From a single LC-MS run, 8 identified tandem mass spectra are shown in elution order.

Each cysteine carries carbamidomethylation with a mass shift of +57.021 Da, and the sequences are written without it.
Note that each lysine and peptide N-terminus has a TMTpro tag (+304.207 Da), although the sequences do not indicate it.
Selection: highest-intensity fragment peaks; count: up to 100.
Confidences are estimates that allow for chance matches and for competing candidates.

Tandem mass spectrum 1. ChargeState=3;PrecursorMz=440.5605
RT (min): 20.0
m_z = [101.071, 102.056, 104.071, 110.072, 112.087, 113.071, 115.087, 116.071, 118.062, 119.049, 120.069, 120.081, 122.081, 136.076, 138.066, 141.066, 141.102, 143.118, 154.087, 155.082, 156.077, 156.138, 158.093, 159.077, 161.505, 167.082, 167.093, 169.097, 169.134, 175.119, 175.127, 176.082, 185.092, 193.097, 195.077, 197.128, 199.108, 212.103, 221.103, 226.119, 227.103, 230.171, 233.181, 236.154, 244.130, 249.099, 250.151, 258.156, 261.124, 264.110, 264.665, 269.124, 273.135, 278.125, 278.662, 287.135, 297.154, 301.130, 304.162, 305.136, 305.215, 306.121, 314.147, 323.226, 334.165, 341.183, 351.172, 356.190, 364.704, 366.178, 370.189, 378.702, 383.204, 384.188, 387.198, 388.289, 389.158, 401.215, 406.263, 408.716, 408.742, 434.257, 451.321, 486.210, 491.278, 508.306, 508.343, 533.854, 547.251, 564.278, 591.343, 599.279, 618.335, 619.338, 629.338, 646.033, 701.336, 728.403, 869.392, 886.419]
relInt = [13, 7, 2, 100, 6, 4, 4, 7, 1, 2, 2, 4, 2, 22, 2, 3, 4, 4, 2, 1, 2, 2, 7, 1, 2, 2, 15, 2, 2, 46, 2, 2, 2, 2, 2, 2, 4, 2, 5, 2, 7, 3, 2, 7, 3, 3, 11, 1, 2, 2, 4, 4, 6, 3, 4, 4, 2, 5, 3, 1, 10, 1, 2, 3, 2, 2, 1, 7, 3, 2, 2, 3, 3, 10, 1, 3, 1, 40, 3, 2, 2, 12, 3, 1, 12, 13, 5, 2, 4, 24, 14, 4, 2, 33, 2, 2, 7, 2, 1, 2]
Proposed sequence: EGQHYPER
How sure: very high
Fragment assignments: y1 = 175.119, y2 = 304.162, y3 = 401.215, y4 = 564.278, y5 = 701.336, y5++ = 351.172, y7 = 886.419, b1 = 434.257, b2 = 491.278, b3 = 619.338, b4++ = 378.702, y1-NH3 = 158.093, y2-NH3 = 287.135, y3-H2O = 383.204, y3-NH3 = 384.188, y4-NH3 = 547.251, y7-NH3 = 869.392, b4-NH3++ = 370.189, a1 = 406.263, a3 = 591.343, internal PE-CO = 199.108, internal PE = 227.103, internal YP = 261.124, internal HY-CO = 273.135, internal HY = 301.130, internal GQHY = 486.210, imm Q = 101.071, imm E = 102.056, imm H = 110.072, imm R-NH3 = 112.087, imm Y = 136.076, intact tag = 305.215

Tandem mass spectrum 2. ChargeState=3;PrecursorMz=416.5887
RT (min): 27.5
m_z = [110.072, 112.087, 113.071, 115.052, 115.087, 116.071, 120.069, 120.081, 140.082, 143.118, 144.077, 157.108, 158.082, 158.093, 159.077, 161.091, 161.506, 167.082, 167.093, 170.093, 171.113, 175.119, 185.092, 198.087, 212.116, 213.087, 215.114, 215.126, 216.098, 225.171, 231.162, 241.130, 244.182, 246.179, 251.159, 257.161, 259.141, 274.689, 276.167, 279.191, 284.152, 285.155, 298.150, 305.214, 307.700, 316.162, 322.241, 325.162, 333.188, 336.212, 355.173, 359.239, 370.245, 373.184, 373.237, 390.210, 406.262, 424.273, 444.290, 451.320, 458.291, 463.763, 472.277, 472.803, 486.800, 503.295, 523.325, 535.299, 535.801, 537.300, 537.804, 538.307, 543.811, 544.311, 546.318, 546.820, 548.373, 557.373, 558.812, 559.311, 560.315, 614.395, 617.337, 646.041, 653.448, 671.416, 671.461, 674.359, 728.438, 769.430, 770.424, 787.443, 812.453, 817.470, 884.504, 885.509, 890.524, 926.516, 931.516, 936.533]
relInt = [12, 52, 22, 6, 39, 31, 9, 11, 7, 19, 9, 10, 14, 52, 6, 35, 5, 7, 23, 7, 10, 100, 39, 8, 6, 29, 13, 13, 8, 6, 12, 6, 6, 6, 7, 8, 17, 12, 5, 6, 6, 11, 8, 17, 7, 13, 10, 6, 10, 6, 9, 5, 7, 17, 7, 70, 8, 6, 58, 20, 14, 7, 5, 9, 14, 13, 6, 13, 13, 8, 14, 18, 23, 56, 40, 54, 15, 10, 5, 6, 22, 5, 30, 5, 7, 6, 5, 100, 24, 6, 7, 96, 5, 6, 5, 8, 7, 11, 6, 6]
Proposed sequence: RLGGGLGGTR
How sure: very high
Fragment assignments: y1 = 175.119, y2 = 276.167, y3 = 333.188, y4 = 390.210, y5 = 503.295, y6 = 560.315, y7 = 617.337, y8 = 674.359, y9 = 787.443, b1++ = 231.162, b5++ = 373.237, b7++ = 458.291, b8++ = 486.800, y1-H2O = 157.108, y1-NH3 = 158.093, y2-NH3 = 259.141, y3-NH3 = 316.162, y4-NH3 = 373.184, y9-H2O = 769.430, y9-NH3 = 770.424, b2-NH3 = 557.373, b2-NH3++ = 279.191, b3-NH3 = 614.395, b3-NH3++ = 307.700, b4-NH3 = 671.416, b4-NH3++ = 336.212, b5-NH3 = 728.438, internal GGT-H2O = 198.087, internal GGT = 216.098, internal LGGG = 285.155, imm R-NH3 = 112.087, intact tag = 305.214

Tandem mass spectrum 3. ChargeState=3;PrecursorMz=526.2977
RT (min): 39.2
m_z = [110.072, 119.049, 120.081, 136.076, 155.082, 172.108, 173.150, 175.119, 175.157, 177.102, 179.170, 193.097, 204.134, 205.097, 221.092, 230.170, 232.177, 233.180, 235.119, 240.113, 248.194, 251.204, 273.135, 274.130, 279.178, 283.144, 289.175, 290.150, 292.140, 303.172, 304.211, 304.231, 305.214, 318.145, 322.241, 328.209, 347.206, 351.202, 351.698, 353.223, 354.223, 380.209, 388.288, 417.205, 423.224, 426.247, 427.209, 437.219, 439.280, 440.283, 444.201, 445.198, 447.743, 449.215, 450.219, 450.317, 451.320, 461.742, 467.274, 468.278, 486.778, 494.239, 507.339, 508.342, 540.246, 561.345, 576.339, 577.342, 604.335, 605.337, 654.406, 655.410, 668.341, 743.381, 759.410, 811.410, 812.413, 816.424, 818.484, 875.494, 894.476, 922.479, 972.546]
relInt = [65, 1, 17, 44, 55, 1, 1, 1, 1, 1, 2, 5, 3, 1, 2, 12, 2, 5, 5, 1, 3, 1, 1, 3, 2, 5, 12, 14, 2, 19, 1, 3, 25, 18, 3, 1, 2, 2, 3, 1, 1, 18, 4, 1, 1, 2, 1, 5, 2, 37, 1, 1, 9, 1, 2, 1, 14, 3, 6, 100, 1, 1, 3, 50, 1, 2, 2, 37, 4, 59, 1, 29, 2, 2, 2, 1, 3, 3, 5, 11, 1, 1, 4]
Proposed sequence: YHPGYFGK
How sure: very high
Fragment assignments: y1 = 451.320, y2 = 508.342, y3 = 655.410, y3++ = 328.209, y5 = 875.494, y6 = 972.546, y6++ = 486.778, b1 = 468.278, b2 = 605.337, b2++ = 303.172, b3++ = 351.698, b4 = 759.410, b4++ = 380.209, b5 = 922.479, b5++ = 461.742, a1 = 440.283, a2 = 577.342, a5 = 894.476, internal PG = 155.082, internal FG-CO = 177.102, internal GY-CO = 193.097, internal FG = 205.097, internal GY = 221.092, internal HP = 235.119, internal HPG = 292.140, internal PGY = 318.145, imm H = 110.072, imm F = 120.081, imm Y = 136.076, intact tag = 305.214

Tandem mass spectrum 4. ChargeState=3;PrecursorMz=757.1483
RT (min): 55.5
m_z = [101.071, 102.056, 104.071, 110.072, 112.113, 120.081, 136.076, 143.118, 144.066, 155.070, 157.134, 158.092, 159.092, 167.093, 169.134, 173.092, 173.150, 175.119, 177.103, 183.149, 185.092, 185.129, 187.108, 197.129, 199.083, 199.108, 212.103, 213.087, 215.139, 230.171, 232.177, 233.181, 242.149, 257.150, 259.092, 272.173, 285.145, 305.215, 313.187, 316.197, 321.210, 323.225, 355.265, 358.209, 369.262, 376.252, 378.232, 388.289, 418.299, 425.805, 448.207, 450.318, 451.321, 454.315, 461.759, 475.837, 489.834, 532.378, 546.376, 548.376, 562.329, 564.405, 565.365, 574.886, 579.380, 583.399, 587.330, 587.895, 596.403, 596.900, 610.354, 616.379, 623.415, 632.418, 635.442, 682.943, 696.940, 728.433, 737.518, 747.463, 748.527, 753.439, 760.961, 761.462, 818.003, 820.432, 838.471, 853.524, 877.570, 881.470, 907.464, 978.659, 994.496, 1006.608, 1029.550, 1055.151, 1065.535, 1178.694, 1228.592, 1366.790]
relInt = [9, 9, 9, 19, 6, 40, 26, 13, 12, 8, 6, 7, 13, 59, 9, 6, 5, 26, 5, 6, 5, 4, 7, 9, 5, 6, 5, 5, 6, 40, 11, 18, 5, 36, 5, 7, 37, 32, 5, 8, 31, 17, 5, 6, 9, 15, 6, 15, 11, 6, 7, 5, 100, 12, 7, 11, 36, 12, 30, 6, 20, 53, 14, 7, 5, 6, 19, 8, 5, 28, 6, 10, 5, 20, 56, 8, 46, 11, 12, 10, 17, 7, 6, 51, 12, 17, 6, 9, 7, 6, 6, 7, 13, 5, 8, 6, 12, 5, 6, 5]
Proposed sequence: KLGALTAEEIALK
How sure: very high
Fragment assignments: y1 = 451.321, y2 = 564.405, y3 = 635.442, y4 = 748.527, y5 = 877.570, y6 = 1006.608, y8 = 1178.694, b1 = 737.518, b1++ = 369.262, b2++ = 425.805, b3++ = 454.315, b4 = 978.659, b4++ = 489.834, b5++ = 546.376, b6++ = 596.900, b7++ = 632.418, b8++ = 696.940, b9++ = 761.462, b10++ = 818.003, b11++ = 853.524, b6-H2O++ = 587.895, b7-H2O++ = 623.415, internal LGA = 242.149, imm E = 102.056, intact tag = 305.215

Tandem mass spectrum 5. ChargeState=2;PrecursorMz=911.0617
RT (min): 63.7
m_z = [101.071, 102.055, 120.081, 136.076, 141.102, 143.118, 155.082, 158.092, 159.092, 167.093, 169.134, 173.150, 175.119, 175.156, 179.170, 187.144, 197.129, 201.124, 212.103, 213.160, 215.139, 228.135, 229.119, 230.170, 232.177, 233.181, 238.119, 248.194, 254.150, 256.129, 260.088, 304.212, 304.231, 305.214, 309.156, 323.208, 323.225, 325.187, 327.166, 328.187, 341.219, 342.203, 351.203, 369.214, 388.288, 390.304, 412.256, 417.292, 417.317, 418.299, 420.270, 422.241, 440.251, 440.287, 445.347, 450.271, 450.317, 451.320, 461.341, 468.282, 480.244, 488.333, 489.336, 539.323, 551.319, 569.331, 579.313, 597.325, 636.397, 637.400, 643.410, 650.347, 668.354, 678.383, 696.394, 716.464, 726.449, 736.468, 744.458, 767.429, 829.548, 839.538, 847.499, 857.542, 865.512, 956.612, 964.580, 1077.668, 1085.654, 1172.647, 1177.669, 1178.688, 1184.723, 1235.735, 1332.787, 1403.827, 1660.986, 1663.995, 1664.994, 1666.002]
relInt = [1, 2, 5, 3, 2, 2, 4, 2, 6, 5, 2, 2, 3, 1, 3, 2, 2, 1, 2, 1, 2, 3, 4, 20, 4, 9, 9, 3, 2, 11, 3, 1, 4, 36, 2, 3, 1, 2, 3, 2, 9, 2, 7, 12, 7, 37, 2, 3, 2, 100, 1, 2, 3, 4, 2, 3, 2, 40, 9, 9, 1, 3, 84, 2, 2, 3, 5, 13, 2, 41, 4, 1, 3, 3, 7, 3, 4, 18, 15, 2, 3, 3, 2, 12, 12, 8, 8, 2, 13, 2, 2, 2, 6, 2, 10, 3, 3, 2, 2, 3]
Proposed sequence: LAPGTIVEVWK
How sure: very high
Fragment assignments: y1 = 451.320, y2 = 637.400, y3 = 736.468, y4 = 865.512, y5 = 964.580, y6 = 1077.668, y8 = 1235.735, y9 = 1332.787, y10 = 1403.827, b1 = 418.299, b2 = 489.336, b4 = 643.410, b5 = 744.458, b6 = 857.542, b7 = 956.612, b8 = 1085.654, b9 = 1184.723, y4-H2O = 847.499, b5-H2O = 726.449, b6-H2O = 839.538, a1 = 390.304, a2 = 461.341, a5 = 716.464, a6 = 829.548, internal PG = 155.082, internal TI-CO = 187.144, internal TI-H2O = 197.129, internal VE-CO = 201.124, internal IV = 213.160, internal TI = 215.139, internal VE = 229.119, internal PGT-H2O = 238.119, internal PGT = 256.129, internal APGT = 327.166, internal VEV = 328.187, internal IVE = 342.203, internal PGTI = 369.214, internal PGTIV = 468.282, internal PGTIVE = 597.325, imm E = 102.055, imm W = 159.092, intact tag = 305.214

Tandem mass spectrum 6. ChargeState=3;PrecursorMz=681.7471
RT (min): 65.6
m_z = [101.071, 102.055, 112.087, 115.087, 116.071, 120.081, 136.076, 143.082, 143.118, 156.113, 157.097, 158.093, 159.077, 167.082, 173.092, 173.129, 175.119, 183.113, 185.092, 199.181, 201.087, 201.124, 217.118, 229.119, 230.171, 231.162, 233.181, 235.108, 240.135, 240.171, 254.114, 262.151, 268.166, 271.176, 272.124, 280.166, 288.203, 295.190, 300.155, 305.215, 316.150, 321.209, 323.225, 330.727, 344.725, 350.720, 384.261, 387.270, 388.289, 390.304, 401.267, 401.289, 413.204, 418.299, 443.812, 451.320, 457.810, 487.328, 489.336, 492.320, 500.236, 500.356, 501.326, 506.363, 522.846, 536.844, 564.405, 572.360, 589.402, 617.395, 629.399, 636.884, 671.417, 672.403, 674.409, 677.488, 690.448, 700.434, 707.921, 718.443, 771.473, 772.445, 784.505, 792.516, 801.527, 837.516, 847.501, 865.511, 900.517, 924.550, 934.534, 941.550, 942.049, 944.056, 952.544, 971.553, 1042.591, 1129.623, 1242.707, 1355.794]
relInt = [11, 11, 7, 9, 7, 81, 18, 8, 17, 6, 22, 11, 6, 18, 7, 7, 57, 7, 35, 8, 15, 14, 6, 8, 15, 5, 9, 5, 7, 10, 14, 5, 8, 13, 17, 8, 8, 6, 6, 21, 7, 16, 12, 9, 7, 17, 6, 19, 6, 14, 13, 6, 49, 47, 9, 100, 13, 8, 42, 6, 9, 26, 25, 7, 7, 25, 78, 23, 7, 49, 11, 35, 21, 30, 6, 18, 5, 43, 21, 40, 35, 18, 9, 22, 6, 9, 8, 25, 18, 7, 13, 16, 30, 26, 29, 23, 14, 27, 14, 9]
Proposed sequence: RQVLLSAAEAAEVILR
How sure: very high
Fragment assignments: y1 = 175.119, y2 = 288.203, y3 = 401.289, y4 = 500.356, y5 = 629.399, y6 = 700.434, y6++ = 350.720, y7 = 771.473, y8 = 900.517, y9 = 971.553, y10 = 1042.591, y11 = 1129.623, y12 = 1242.707, y13 = 1355.794, b1++ = 231.162, b2++ = 295.190, b3++ = 344.725, b4 = 801.527, b4++ = 401.267, b5++ = 457.810, b6++ = 501.326, b7++ = 536.844, b8++ = 572.360, b9++ = 636.884, b10++ = 672.403, b11++ = 707.921, b12++ = 772.445, y1-NH3 = 158.093, y2-NH3 = 271.176, y3-NH3 = 384.261, b3-NH3 = 671.417, b4-NH3 = 784.505, b6-H2O++ = 492.320, internal AAE-H2O = 254.114, internal AAE = 272.124, internal AEV = 300.155, imm Q = 101.071, imm E = 102.055, imm R-NH3 = 112.087, intact tag = 305.215

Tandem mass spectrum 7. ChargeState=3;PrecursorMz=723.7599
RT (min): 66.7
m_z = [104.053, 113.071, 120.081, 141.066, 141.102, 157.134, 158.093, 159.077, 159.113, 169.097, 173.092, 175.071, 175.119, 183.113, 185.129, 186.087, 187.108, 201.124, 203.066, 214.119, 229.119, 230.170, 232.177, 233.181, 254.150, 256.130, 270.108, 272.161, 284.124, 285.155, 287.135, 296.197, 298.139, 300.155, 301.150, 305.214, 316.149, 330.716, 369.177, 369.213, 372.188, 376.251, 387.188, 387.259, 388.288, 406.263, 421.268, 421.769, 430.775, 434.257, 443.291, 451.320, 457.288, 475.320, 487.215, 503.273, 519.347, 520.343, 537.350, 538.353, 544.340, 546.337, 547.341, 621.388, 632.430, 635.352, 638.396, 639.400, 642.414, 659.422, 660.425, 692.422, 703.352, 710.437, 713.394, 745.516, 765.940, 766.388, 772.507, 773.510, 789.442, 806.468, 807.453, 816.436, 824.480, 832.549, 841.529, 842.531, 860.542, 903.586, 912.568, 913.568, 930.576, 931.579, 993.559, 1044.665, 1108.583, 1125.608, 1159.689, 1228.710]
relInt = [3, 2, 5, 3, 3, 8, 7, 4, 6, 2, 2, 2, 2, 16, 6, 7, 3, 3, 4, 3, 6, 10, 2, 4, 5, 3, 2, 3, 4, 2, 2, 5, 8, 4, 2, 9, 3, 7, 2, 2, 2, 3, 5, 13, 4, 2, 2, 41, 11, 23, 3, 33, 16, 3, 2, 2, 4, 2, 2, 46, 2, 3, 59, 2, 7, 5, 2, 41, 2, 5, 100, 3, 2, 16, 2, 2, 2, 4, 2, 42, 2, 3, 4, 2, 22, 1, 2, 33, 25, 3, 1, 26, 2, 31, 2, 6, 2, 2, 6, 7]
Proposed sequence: ELLLSAIDSVNATSK
How sure: very high
Fragment assignments: y1 = 451.320, y2 = 538.353, y3 = 639.400, y4 = 710.437, y5 = 824.480, y8 = 1125.608, b1 = 434.257, b2 = 547.341, b3 = 660.425, b4 = 773.510, b5 = 860.542, b6 = 931.579, b7 = 1044.665, b8 = 1159.689, y2-H2O = 520.343, y3-H2O = 621.388, y4-H2O = 692.422, y5-H2O = 806.468, y5-NH3 = 807.453, y7-NH3 = 993.559, y8-NH3 = 1108.583, b3-H2O = 642.414, b5-H2O = 842.531, b6-H2O = 913.568, b9-H2O = 1228.710, a1 = 406.263, a2 = 519.347, a3 = 632.430, a4 = 745.516, a5 = 832.549, a6 = 903.586, internal SA-H2O = 141.066, internal AI-CO = 157.134, internal NA-CO = 158.093, internal SA = 159.077, internal SV-CO = 159.113, internal SV-H2O = 169.097, internal AT = 173.092, internal DS-CO = 175.071, internal LS-H2O = 183.113, internal AI = 185.129, internal NA = 186.087, internal SV = 187.108, internal LS = 201.124, internal DS = 203.066, internal VN = 214.119, internal ID = 229.119, internal LSA-H2O = 254.150, internal LSA = 272.161, internal VNA = 285.155, internal NAT = 287.135, internal IDS-H2O = 298.139, internal AID = 300.155, internal SVN = 301.150, internal IDS = 316.149, internal SVNA = 372.188, internal SAID = 387.188, intact tag = 305.214
Probable second peptide in the scan: AVCMLSNTTAIAEAWAR [z=3] - y1 = 175.119, b2 = 475.320, y4 = 503.273, b3 = 635.352, y6 = 703.352, b4 = 766.388, y7 = 816.436

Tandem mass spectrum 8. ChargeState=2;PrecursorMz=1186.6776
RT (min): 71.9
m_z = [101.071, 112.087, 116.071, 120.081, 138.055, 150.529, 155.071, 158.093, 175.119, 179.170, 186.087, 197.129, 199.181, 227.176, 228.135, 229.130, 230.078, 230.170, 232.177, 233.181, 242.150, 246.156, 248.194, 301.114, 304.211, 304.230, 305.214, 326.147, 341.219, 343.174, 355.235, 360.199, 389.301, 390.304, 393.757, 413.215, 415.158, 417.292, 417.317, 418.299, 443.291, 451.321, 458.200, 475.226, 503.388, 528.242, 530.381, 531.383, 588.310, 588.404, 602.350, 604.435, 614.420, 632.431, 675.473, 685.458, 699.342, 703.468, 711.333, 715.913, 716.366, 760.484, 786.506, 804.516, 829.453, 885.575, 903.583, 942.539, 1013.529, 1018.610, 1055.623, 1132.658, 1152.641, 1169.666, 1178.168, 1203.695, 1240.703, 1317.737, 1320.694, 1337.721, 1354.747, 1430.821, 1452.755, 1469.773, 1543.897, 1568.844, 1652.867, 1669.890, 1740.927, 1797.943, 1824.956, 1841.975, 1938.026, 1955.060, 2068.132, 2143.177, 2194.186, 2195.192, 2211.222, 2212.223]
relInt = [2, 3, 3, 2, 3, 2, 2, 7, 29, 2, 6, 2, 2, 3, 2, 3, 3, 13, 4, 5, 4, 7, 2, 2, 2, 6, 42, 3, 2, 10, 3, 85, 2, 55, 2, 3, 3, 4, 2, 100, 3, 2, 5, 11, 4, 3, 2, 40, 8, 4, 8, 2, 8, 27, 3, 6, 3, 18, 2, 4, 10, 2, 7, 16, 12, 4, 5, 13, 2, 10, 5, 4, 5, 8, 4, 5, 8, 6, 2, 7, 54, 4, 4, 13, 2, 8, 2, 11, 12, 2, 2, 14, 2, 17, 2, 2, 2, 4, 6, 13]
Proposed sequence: ILTATVDNANILLQIDNAR
How sure: very high
Fragment assignments: y1 = 175.119, y2 = 246.156, y3 = 360.199, y4 = 475.226, y5 = 588.310, y6 = 716.366, y7 = 829.453, y8 = 942.539, y9 = 1055.623, y10 = 1169.666, y11 = 1240.703, y12 = 1354.747, y13 = 1469.773, y14 = 1568.844, y15 = 1669.890, y16 = 1740.927, y17 = 1841.975, y18 = 1955.060, b1 = 418.299, b2 = 531.383, b3 = 632.431, b4 = 703.468, b5 = 804.516, b6 = 903.583, b7 = 1018.610, b8 = 1132.658, b9 = 1203.695, b10 = 1317.737, b11 = 1430.821, b12 = 1543.897, y1-NH3 = 158.093, y2-NH3 = 229.130, y3-NH3 = 343.174, y4-NH3 = 458.200, y6-NH3 = 699.342, y10-NH3 = 1152.641, y12-NH3 = 1337.721, y13-NH3 = 1452.755, y15-NH3 = 1652.867, y17-NH3 = 1824.956, y18-NH3 = 1938.026, b3-H2O = 614.420, b4-H2O = 685.458, b5-H2O = 786.506, b6-H2O = 885.575, a1 = 390.304, a2 = 503.388, a3 = 604.435, a4 = 675.473, prec-NH3++ = 1178.168, internal NA = 186.087, internal IL-CO = 199.181, internal IL = 227.176, internal NI = 228.135, internal DN = 230.078, internal LQ = 242.150, internal DNA = 301.114, internal NIL = 341.219, internal LLQ = 355.235, internal NANI = 413.215, internal DNAN = 415.158, imm Q = 101.071, imm R-NH3 = 112.087, intact tag = 305.214

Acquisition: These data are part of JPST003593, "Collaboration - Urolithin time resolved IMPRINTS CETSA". Source species: Homo sapiens. Time-resolved IMPRINTS-CETSA was used to profile changes in protein thermal stability and abundance in HEK293 cells treated with urolithin. Cells from three biological replicates treated with DMSO or urolithin for 30 min, 2 h, 6 h and 12 h were heated and multiplexed with TMT16 labels, and each multiplex was fractionated before LC-MS. HEK293 cells treated, heat-challenged (IMPRINTS-CETSA), soluble proteins digested, TMT16-labelled, pooled and fractionated offline; fractions analysed by LC-MS/MS on a Q Exactive. The sample: strain: HEK293; material: cells; fraction: 18. Proteolysis was carried out with trypsin. Measured on Q Exactive (HCD).